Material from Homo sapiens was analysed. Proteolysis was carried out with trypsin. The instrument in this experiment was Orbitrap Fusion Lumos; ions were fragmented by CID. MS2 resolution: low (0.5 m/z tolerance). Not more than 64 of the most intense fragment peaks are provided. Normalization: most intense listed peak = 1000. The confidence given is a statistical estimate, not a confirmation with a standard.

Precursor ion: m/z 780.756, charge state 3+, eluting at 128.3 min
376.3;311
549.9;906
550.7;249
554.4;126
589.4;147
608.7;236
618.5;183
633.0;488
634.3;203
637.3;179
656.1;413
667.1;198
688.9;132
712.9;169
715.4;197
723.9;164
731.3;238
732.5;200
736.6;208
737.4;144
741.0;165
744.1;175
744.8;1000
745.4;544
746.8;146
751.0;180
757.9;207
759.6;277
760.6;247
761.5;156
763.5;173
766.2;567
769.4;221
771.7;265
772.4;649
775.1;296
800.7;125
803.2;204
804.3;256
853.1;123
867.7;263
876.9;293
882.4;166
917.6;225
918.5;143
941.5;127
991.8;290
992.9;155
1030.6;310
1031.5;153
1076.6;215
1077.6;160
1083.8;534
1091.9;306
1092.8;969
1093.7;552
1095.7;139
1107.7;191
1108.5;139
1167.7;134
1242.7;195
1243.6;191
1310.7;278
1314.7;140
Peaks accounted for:
* 376.3 = y1
* 637.3 = y3
* 736.6 = y4
* 1076.6 = y8
* 1310.7 = y10
* 656.1 = y10^2+
* 712.9 = y11^2+
* 769.4 = y12^2+
* 876.9 = y14^2+
* 991.8 = y16^2+
* 589.4 = b3
* 804.3 = b5
* 917.6 = b6
* 1030.6 = b7
* 633.0 = b9^2+
* 746.8 = b12^2+
* 803.2 = b13^2+
* 775.1 = parent-H2O^3+
* 918.5 = b6 isotope
* 1031.5 = b7 isotope
* 1077.6 = y8 isotope
Interpretation: (+229.16)-ETESQLLPDVGAIVTC(+57.02)K(+229.16) plus a sodium ion in place of a proton (+21.982 Da), site not determined [very likely]
Precursor neutral mass: 2339.246 Da